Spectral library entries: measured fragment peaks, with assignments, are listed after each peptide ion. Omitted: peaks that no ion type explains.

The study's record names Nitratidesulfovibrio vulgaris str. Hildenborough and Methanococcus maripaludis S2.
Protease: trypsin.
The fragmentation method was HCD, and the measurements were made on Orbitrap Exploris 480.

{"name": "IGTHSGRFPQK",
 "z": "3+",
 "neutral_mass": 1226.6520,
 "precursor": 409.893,
 "mass": [110.071, 129.103, 130.086, 147.113, 171.113, 239.115, 296.136, 319.508, 353.190, 403.889, 404.222, 469.753, 478.758, 529.281, 548.787, 557.792, 732.417, 801.434, 802.428, 819.448],
 "relInt": [23.1, 13.6, 10.9, 14.8, 6.6, 5.8, 9.1, 5.6, 5.6, 6.9, 7.0, 14.7, 43.8, 17.3, 26.2, 100.0, 13.6, 4.3, 6.6, 39.9],
 "label": ["imm(H)", "y1-H2O", "y1-NH3", "y1", "b2", "int. TH", "int. GTH", "y8+++", "y9+++", "precursor-H2O+++", "precursor-H2O+++ iso1", "y8-H2O++", "y8++", "y9++", "y10-H2O++", "y10++", "y6", "y7-H2O", "y7-NH3", "y7"]}
How sure: high, 99%

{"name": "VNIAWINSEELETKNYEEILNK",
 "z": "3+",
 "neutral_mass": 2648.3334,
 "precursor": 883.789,
 "mass": [129.103, 136.076, 147.112, 159.092, 197.093, 200.140, 214.119, 228.135, 258.124, 261.157, 299.172, 327.204, 341.219, 346.126, 371.210, 374.241, 398.241, 584.321, 968.466, 976.979, 1022.509, 1033.524, 1126.567, 1162.084, 1218.609, 1243.608, 1251.668, 1380.714],
 "relInt": [29.8, 11.1, 8.0, 12.5, 9.9, 39.8, 100.0, 30.7, 10.3, 21.2, 7.3, 36.0, 11.8, 7.6, 7.2, 16.8, 13.8, 7.8, 9.1, 34.3, 9.0, 42.7, 48.1, 43.5, 13.0, 10.6, 13.2, 9.8],
 "label": ["y1-H2O", "imm(Y)", "y1", "imm(W)", "b2-NH3", "int. NI-CO", "b2", "int. NI", "int. AW", "y2", "int. NIA", "b3", "int. ILN", "int. SEE", "int. IAW", "y3", "b4", "b5", "y16-NH3++", "y16++", "y8", "y17++", "y18++", "y19++", "y20++", "b21-NH3++", "y10", "y11"]}
How sure: high, 99%

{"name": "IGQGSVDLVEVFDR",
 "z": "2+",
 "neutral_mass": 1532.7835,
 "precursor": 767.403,
 "mass": [101.071, 171.113, 175.119, 186.088, 243.109, 271.177, 290.147, 299.172, 328.190, 330.141, 356.194, 425.214, 437.215, 524.286, 536.284, 639.311, 657.322, 665.327, 673.343, 682.347, 702.351, 758.396, 764.396, 877.481, 992.507, 1091.577, 1178.608, 1235.629, 1346.660, 1420.712],
 "relInt": [28.5, 9.0, 18.5, 15.1, 7.0, 5.5, 7.6, 16.0, 4.1, 4.0, 6.1, 5.1, 23.7, 6.4, 24.3, 5.5, 7.6, 57.0, 27.4, 6.3, 8.2, 10.0, 50.4, 41.9, 100.0, 46.0, 39.5, 96.0, 5.8, 17.1],
 "label": ["imm(Q)", "b2", "y1", "int. GQ", "int. GQG", "a3", "y2", "b3", "int. VDL", "int. GQGS", "b4", "b5-H2O", "y3", "b6-H2O", "y4", "b7-H2O", "b7", "y5", "y12-H2O++", "y12++", "y13-NH3++", "precursor-H2O++", "y6", "y7", "y8", "y9", "y10", "y11", "y12-NH3", "y13"]}
How sure: high, 99%

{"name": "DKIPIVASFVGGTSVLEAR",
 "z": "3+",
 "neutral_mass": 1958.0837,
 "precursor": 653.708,
 "mass": [102.055, 120.081, 183.149, 211.145, 226.120, 244.130, 246.157, 339.205, 357.215, 369.234, 375.199, 381.251, 403.742, 488.285, 567.352, 587.355, 666.421, 674.386, 737.459, 775.434, 806.479, 824.490, 832.456, 871.466, 889.476, 953.542, 970.537, 971.558, 988.543],
 "relInt": [5.5, 63.4, 8.4, 6.8, 6.4, 11.2, 14.2, 6.0, 14.3, 4.8, 6.8, 6.9, 10.6, 23.0, 11.0, 14.2, 11.0, 24.1, 9.1, 10.3, 21.7, 16.7, 26.8, 16.8, 100.0, 6.2, 5.6, 22.4, 21.8],
 "label": ["imm(E)", "imm(F)", "int. IP-CO", "int. IP", "b2-H2O", "b2", "y2", "b3-H2O", "b3", "b7++", "y3", "int. PIVA", "b8-H2O++", "y4", "b5", "y5", "b6", "y6", "b7", "y7", "b8-H2O", "b8", "y8", "y9-H2O", "y9", "b9-H2O", "y10-H2O", "b9", "y10"]}
How sure: high, 99%